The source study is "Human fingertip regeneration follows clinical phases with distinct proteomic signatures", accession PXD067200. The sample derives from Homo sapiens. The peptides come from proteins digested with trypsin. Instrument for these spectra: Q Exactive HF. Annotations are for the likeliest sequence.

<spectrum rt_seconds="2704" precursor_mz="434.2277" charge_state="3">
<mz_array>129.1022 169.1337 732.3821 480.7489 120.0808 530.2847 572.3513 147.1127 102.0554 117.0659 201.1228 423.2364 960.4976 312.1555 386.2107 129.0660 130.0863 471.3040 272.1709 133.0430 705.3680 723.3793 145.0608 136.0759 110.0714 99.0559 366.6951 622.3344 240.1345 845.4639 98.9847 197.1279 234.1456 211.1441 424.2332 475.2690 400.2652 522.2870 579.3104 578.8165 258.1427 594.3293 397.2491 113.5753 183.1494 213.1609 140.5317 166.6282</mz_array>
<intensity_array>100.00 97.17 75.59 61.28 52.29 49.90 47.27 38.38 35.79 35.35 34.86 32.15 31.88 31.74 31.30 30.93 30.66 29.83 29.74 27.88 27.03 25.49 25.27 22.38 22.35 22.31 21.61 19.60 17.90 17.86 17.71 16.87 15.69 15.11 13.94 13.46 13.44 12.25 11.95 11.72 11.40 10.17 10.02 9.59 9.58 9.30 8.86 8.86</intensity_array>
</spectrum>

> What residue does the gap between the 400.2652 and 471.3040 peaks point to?
Difference 71.0388, in line with alanine (A) (residue mass 71.0371).

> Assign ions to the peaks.
272.17 is y2, 400.27 is y3, 471.30 is y4, 572.35 is y5, 732.38 is y6, 366.70 is y6²⁺, 845.46 is y7, 423.24 is y7²⁺, 960.50 is y8, 480.75 is y8²⁺, 530.28 is y9²⁺, 578.82 is y10²⁺, 386.21 is y10³⁺, 622.33 is y11²⁺, 145.06 is b2, 117.07 is a2, 312.16 is internal PVD, 133.04 is C(cam) immonium

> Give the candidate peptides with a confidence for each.
GSPVDIC[+57.0215]TAKPR (very strong, 99%)